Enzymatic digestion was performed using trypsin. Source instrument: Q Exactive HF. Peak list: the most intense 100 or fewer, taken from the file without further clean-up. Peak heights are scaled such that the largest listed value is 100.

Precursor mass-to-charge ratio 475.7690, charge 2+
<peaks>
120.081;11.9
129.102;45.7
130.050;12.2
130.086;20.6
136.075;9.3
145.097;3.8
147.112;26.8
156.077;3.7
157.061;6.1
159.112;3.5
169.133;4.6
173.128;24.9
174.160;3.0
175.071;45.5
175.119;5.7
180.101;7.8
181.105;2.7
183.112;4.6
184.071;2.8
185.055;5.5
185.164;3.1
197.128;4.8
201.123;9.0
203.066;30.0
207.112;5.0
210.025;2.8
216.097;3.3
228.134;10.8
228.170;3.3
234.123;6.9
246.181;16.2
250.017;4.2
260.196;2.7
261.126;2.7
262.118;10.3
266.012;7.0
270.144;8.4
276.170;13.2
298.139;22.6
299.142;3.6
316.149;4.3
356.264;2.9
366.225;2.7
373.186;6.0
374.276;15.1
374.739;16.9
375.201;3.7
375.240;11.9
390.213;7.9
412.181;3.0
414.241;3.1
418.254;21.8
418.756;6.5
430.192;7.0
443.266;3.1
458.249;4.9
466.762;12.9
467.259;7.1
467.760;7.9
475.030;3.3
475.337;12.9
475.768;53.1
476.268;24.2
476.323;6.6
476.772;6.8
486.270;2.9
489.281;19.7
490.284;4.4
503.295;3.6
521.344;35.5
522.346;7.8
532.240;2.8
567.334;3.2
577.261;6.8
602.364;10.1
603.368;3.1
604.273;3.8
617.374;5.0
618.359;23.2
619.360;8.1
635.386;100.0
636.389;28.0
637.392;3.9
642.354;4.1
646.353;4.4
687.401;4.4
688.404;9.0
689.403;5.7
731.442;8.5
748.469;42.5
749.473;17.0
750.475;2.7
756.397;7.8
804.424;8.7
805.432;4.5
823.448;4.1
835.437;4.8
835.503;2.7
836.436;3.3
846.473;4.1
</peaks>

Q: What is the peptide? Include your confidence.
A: {"DSLNFKVK": "99%"}

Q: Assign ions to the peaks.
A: F immonium = 120.081; y1-H2O = 129.102; y1-NH3 = 130.086; y1 = 147.112; int(SL-CO) = 173.128; a2 = 175.071; int(SL-H2O) = 183.112; b2-H2O = 185.055; int(SL) = 201.123; b2 = 203.066; int(LN) = 228.134; y2-H2O = 228.170; int(NF-CO) = 234.123; y2 = 246.181; int(NF) = 262.118; int(FK) = 276.170; b3-H2O = 298.139; b3-H2O M+1 = 299.142; b3 = 316.149; y3-H2O = 356.264; y6-NH3^2 = 366.225; y3 = 374.276; y6^2 = 374.739; int(LNF) = 375.201; int(FKV) = 375.240; int(NFK) = 390.213; b4-H2O = 412.181; y7^2 = 418.254; y7^2 M+1 = 418.756; b4 = 430.192; p-H2O^2 = 466.762; p^2 = 475.768; p^2 M+1 = 476.268; p^2 M+2 = 476.772; int(NFKV) = 489.281; int(NFKV) M+1 = 490.284; int(LNFK) = 503.295; y4 = 521.344; y4 M+1 = 522.346; b5 = 577.261; y5-NH3 = 618.359; y5-NH3 M+1 = 619.360; y5 = 635.386; y5 M+1 = 636.389; y5 M+2 = 637.392; y6-NH3 = 731.442; y6 = 748.469; y6 M+1 = 749.473; y6 M+2 = 750.475; b7 = 804.424; b7 M+1 = 805.432; y7 = 835.503

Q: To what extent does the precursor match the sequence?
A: The calculated m/z equals 475.7689; accordingly, the error equals +0.2 ppm.

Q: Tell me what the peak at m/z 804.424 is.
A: The peak at m/z 804.424 belongs to b7, i.e. the first 7 residues (DSLNFKV), charge 1+.

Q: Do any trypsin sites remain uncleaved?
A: Number missed: 1, directly after K6.